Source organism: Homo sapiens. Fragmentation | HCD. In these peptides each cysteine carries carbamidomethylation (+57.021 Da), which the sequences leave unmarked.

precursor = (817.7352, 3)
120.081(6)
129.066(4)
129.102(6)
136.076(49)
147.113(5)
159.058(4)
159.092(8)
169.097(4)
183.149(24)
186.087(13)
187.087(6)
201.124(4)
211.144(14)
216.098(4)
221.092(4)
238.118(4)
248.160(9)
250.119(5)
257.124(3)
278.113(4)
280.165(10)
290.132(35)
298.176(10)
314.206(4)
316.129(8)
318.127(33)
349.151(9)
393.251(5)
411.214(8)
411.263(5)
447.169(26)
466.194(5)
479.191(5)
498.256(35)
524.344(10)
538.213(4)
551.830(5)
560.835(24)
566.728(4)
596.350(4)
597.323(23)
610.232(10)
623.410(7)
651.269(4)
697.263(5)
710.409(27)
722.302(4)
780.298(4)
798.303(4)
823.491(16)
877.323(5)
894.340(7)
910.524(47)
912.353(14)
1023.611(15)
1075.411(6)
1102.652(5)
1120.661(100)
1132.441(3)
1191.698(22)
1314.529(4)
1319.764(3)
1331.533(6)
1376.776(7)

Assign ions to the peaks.
129.102 y1-H2O; 136.076 Y immonium; 147.113 y1; 159.092 W immonium; 169.097 AP internal; 183.149 PL-CO internal; 186.087 GQ internal; 201.124 LS internal; 211.144 PL internal; 216.098 TN internal; 221.092 YG internal; 248.160 y2; 250.119 NY-CO internal; 257.124 GQA internal; 278.113 NY internal; 280.165 PLS-H2O internal; 290.132 a2; 298.176 PLS internal; 314.206 LSL internal; 316.129 WE internal; 318.127 b2; 349.151 YGQ internal; 411.263 PLSL internal; 447.169 b3; 466.194 YSTN internal; 479.191 WEY internal; 498.256 y4; 524.344 PLSLL internal; 551.830 y10-H2O^2+; 560.835 y10^2+; 596.350 y11^2+; 597.323 y5; 610.232 b4; 623.410 PLSLLV internal; 697.263 b5; 710.409 y6; 780.298 b6-H2O; 823.491 y7; 894.340 b7-H2O; 910.524 y8; 912.353 b7; 1023.611 y9; 1075.411 b8; 1102.652 y10-H2O; 1120.661 y10; 1132.441 b9; 1191.698 y11; 1319.764 y12; 1331.533 b11; 1376.776 y13

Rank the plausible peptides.
MWEYSTNYGQAPLSLLVSYTK - very strong, 99%

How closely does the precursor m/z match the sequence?
Calc. m/z 817.7349, error +0.4 ppm.

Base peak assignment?
The peak at m/z 1120.661 is y10: the last 10 residues (PLSLLVSYTK), charge 1+.

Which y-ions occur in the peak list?
y1, y2, y4, y5, y6, y7, y8, y9, y10, y11, y12 and y13.